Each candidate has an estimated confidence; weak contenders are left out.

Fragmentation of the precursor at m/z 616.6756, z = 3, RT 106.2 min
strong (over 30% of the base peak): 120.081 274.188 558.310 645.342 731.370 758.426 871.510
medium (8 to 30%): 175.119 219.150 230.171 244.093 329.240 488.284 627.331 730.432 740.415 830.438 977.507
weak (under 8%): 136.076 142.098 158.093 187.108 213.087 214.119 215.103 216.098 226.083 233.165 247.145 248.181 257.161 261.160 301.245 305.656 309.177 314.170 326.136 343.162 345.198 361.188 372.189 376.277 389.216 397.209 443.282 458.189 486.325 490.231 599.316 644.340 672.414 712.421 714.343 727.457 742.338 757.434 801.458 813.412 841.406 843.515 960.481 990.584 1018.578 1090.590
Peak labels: [(120.081, "immonium F"), (158.093, "y_1-NH3"), (175.119, "y_1"), (187.108, "int VD-CO"), (214.119, "int VN"), (215.103, "int VD"), (216.098, "int NE-CO"), (219.150, "int FV-CO"), (226.083, "int NE-H2O"), (230.171, "cleaved tag"), (233.165, "int LF-CO"), (244.093, "int NE"), (247.145, "int FV"), (257.161, "y_2-NH3"), (261.160, "int LF"), (274.188, "y_2"), (301.245, "a_1"), (314.170, "int VDV"), (329.240, "b_1"), (343.162, "int VNE"), (361.188, "int FVN"), (372.189, "y_3-NH3"), (389.216, "y_3"), (443.282, "b_2"), (458.189, "int NEVD"), (488.284, "y_4"), (490.231, "int FVNE"), (558.310, "b_3"), (599.316, "y_5-H2O"), (627.331, "b_4-H2O"), (645.342, "b_4"), (714.343, "y_6-NH3"), (730.432, "a_5"), (731.370, "y_6"), (740.415, "b_5-H2O"), (758.426, "b_5"), (813.412, "y_7-NH3"), (830.438, "y_7"), (843.515, "a_6"), (871.510, "b_6"), (960.481, "y_8-NH3"), (977.507, "y_8"), (990.584, "a_7"), (1018.578, "b_7"), (1090.590, "y_9")]
Call: [+229.1629]-VNDSILFVNEVDVR - 0.99
PTMs: a TMT 6/10/11-plex tag on the N-terminus
Formula: C79[13C]4H135N20[15N]O26
Monoisotopic mass: 1846.9992 Da
Error: +3.1 ppm
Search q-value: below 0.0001
Order not shown by the fragments: N9-E10

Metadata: organism=Mus musculus. The sample: material: spinal cord, Triton X-100 insoluble fraction; extract: 0.5% Triton X-100 insoluble fraction. Proteolysis: trypsin. Spectrometer: Orbitrap Fusion Lumos.